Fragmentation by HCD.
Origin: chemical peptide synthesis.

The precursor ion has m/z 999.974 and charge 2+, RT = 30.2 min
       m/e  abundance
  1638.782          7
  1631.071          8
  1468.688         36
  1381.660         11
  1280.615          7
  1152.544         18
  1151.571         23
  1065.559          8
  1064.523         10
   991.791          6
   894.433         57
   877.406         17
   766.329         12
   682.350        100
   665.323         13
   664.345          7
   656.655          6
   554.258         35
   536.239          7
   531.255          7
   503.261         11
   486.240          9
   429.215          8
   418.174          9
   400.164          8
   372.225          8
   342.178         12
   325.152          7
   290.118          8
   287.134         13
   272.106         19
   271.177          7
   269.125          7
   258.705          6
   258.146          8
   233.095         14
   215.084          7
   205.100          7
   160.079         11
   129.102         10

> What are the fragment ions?
ion	m/z
y_1-H2O	129.10
a_2	205.10
b_2-H2O	215.08
b_2	233.10
y_2-H2O	258.15
b_3-H2O	272.11
int(TGAG)	287.13
b_3	290.12
b_5-H2O	400.16
b_5	418.17
a_6	503.26
b_6	531.26
y_5-H2O	664.35
y_5-NH3	665.32
y_5	682.35
y_7-NH3	877.41
y_7	894.43
y_9	1064.52
y_10	1151.57
y_11	1280.62
y_12	1381.66
y_13	1468.69
y_15	1638.78

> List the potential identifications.
MTGAGISTESGIPDYRSEK
Reliability: confident
Competing matches: -

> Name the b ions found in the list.
b2, b3, b5 and b6.

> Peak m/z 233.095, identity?
It is b_2 at m/z 233.095: the first 2 residues (MT), charge 1+.

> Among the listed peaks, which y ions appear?
y5, y7, y9, y10, y11, y12, y13 and y15.